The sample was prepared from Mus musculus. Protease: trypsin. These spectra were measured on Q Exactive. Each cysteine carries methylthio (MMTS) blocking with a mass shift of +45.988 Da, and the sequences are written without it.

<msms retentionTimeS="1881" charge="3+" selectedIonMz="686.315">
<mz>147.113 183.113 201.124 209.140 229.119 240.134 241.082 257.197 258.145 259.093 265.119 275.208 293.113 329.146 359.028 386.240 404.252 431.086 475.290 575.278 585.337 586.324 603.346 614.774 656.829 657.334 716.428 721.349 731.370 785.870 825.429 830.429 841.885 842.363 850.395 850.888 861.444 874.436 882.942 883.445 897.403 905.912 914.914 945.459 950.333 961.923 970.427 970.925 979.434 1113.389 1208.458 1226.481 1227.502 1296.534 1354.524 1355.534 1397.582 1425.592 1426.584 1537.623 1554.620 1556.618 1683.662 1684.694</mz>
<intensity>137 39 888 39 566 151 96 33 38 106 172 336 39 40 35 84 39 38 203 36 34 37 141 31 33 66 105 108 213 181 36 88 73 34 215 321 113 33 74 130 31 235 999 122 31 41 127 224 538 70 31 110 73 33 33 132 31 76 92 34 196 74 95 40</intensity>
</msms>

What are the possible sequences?
VEEEEERCQYLQAEKK
P(correct): 0.99

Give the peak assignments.
y1 (147.113) | y2 (275.208) | y3 (404.252) | y4 (475.290) | y5 (603.346) | y6 (716.428) | y10++ (656.829) | y11++ (721.349) | y12++ (785.870) | y13++ (850.395) | y14++ (914.914) | y15++ (979.434) | b2 (229.119) | y2-H2O (257.197) | y3-H2O (386.240) | y5-H2O (585.337) | y5-NH3 (586.324) | y13-NH3++ (841.885) | y14-H2O++ (905.912) | y15-H2O++ (970.427) | y15-NH3++ (970.925) | a2 (201.124) | int. EK-H2O (240.134) | int. EE-H2O (241.082) | int. EK (258.145) | int. EE (259.093) | int. QAE (329.146)